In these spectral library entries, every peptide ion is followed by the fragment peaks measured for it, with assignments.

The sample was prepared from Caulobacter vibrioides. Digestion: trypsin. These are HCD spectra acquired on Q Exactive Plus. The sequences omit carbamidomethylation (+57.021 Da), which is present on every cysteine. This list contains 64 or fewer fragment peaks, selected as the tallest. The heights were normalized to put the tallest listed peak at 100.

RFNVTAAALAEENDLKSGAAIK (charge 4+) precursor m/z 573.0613
165.0547 <45>
173.0926 <18> [internal TA]
175.1190 <37>
182.0812 <72>
183.1491 <32>
185.0929 <16>
185.1288 <29> [internal AL]
201.0867 <27> [internal AE]
211.1434 <21>
213.0867 <39>
260.1980 <17> [y2]
276.1021 <13>
276.1348 <18>
297.1081 <28>
300.6660 <69> [b5-18^2]
312.1920 <13>
328.1137 <59>
336.1848 <48> [b6-18^2]
345.1919 <14> [b6^2]
380.7098 <26> [b7^2]
415.2306 <13>
418.2191 <38> [b3]
423.1705 <27>
472.2598 <13>
489.1830 <14>
489.2931 <18> [a4]
491.1787 <16>
506.2070 <23>
508.2624 <14>
508.7892 <21> [y10^2]
509.1883 <66>
517.2867 <25> [b4]
528.3134 <16> [y6-18]
543.3239 <20>
546.3263 <32> [y6]
555.3019 <18>
556.3098 <22>
564.3074 <15> [y11-18^2]
569.3096 <18>
600.3277 <29> [b5-18]
607.6547 <17>
618.3351 <21> [b5]
619.2952 <19>
628.8277 <20>
637.3042 <19>
637.8318 <51> [y12^2]
661.3828 <13> [a6]
673.3514 <92> [y13^2]
674.4290 <18> [y7]
689.3726 <87> [b6]
719.4097 <12>
720.4108 <16>
729.8946 <33> [y14^2]
732.4172 <19> [a7]
760.4094 <77> [b7]
765.9172 <14>
787.5086 <18> [y8]
803.4524 <20> [a8]
831.4474 <100> [b8]
833.4754 <17>
902.5290 <13> [y9]
934.5370 <38>
1016.5776 <15> [y10]
1145.6171 <13> [y11]
Chance of being right: 0.99

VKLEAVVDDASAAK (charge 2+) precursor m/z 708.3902
110.0716 <18>
129.1023 <100> [y1-18]
130.0864 <2> [y1-17]
143.1179 <9>
147.1129 <4> [y1]
175.1183 <2>
187.1439 <2>
209.1383 <3>
218.1495 <3> [y2]
228.1711 <28> [b2]
243.1329 <3> [internal LE]
244.1290 <4>
253.1168 <4>
270.1810 <12> [internal AVV]
314.1712 <2> [internal LEA]
341.2547 <11> [b3]
357.2121 <4>
376.2199 <3> [y4]
399.2238 <7> [internal EAVV]
435.1607 <4>
447.2561 <9> [y5]
541.3385 <4> [b5]
562.2772 <2> [y6]
640.4070 <3> [b6]
658.8546 <10> [y13^2]
677.3086 <9> [y7]
776.3744 <15> [y8]
875.4410 <14> [y9]
882.3921 <10>
946.4789 <18> [y10]
981.4614 <8>
1057.5038 <2> [y11-18]
1075.5273 <16> [y11]
1188.6067 <30> [y12]
Chance of being right: 0.99